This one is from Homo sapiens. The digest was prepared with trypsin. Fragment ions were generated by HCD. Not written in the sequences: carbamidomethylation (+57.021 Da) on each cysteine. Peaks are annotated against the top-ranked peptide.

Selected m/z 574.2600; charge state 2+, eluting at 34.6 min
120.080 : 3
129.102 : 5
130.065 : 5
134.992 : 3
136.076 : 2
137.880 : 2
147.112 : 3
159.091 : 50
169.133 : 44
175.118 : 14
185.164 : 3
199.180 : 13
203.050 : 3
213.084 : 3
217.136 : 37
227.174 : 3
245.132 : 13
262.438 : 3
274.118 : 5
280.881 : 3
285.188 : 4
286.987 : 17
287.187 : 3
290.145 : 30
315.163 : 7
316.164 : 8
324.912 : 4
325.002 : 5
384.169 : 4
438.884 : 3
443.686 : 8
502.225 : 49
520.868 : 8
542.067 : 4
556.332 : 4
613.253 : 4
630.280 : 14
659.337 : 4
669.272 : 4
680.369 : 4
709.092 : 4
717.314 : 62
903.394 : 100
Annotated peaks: [(159.091, "imm W"), (175.118, "y(1)"), (213.084, "int PD"), (217.136, "a(2)"), (245.132, "b(2)"), (274.118, "int WS"), (290.145, "y(2)"), (443.686, "y(7)-17^2"), (502.225, "y(4)"), (613.253, "y(5)-17"), (630.280, "y(5)"), (717.314, "y(6)"), (903.394, "y(7)")]
Putative peptide: LMWSQPDDR (prob. 99%)
Mods: none | Chemical formula: C49H74N14O16S | Precursor error: -6.4 ppm | Cleavages seen: 6 of 8 | Neutral mass: 1146.505 Da